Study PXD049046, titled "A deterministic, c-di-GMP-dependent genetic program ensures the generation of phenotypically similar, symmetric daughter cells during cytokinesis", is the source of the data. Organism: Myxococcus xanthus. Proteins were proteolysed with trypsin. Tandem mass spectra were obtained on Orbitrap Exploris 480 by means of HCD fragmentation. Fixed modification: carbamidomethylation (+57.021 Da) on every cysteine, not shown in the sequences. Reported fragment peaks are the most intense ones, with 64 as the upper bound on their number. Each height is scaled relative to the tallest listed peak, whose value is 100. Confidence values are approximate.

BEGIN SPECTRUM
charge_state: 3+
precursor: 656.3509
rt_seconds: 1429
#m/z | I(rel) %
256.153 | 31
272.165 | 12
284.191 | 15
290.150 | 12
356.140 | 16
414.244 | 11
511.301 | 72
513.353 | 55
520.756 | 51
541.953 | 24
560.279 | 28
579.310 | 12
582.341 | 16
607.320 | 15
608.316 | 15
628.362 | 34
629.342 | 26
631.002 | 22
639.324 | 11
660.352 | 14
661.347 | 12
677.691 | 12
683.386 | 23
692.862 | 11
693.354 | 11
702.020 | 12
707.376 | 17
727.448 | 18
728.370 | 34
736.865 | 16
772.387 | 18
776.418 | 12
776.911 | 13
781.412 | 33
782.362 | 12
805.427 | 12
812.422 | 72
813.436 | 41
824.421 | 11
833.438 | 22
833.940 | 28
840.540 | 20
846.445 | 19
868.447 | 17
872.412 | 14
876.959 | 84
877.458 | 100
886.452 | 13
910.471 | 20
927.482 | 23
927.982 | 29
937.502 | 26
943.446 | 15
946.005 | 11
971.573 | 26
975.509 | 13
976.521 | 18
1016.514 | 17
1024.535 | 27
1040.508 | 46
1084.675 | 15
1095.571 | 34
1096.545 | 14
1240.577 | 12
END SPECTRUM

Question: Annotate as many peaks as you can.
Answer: 513.353 y4 | 727.448 y6 | 840.540 y7 | 971.573 y8 | 1084.675 y9 | 776.418 y13 2+ | 833.438 y15 2+ | 876.959 y16 2+ | 927.482 y17 2+ | 824.421 y15-H2O 2+ | 868.447 y16-NH3 2+ | 833.940 y15 2+ isotope | 877.458 y16 2+ isotope | 927.982 y17 2+ isotope

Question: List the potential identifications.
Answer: LTSGGTDNHLMLVDLRPK [almost certain]
Apparently also in the isolation window: RGQGPETTIVHHAAPAPVAASVGVEYTAPAAPR (5+, m/z 656.55): 414.244 y4 | 511.301 y5 | 582.341 y6 | 683.386 y7 | 846.445 y8